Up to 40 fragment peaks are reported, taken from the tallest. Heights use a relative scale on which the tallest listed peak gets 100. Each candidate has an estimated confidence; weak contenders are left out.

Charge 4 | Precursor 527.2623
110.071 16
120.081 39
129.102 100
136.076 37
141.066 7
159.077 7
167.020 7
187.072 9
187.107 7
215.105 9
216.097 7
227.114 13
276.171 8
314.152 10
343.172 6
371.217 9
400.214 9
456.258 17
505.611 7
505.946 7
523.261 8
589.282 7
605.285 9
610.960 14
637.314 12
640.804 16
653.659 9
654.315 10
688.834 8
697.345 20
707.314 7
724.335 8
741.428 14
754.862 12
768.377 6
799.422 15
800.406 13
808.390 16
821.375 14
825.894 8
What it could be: {"FKSQGYRDGPGNPLRHNY": 0.90}
Formula: C93H136N30O27
Theoretical neutral mass: 2105.0191 Da
Explained intensity: 33%
Cleavages seen: 5 of 17
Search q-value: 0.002
Protein: Ubiquitin carboxyl-terminal hydrolase 7 (USP7, Q93009)
Peak identities: Imm-F at 120.081, Imm-Y at 136.076, Imm-H at 110.071, y14^2 at 808.390, y6 at 799.422, y16^3 at 610.960, b12^2 at 654.315, y6^2 at 400.214, y17^3 at 653.659, b2 at 276.171, y4 at 589.282, y5-NH3^2 at 343.172

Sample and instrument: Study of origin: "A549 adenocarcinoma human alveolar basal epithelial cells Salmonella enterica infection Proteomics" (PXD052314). Organisms in this study: Escherichia coli and Homo sapiens. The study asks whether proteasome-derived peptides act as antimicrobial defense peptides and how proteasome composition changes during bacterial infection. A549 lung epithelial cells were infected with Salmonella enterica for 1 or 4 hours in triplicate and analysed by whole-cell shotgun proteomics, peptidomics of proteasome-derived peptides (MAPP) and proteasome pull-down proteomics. Sample conditions: strain: A549; material: cells. The peptides were analyzed without enzymatic digestion. Mass spectrometer Orbitrap Exploris 480, fragmentation HCD.